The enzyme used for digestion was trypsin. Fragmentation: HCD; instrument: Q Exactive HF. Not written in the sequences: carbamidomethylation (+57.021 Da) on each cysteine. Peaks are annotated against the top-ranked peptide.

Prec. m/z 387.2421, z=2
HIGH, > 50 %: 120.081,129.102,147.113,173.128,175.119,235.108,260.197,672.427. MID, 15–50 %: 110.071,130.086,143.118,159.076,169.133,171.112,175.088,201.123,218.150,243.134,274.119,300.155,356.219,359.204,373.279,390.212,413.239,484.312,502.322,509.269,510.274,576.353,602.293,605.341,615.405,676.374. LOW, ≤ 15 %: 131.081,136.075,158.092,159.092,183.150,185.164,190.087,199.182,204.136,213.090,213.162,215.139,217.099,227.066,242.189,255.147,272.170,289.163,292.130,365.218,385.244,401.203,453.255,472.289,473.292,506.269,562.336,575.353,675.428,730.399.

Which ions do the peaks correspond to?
{"129.102": "y1-H2O", "130.086": "y1-NH3", "131.081": "a2", "147.113": "y1", "159.076": "b2", "260.197": "y2", "300.155": "int(GIE)", "356.219": "int(IEI)", "373.279": "y3", "401.203": "b4", "413.239": "int(GIEI)", "484.312": "y4-H2O", "502.322": "y4", "615.405": "y5", "672.427": "y6"}

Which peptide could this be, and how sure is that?
1. TGIEIIK (99%)

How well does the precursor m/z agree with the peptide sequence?
A theoretical m/z of 387.2420 puts the error at +0.2 ppm.

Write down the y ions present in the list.
y1, y2, y3, y4, y5 and y6.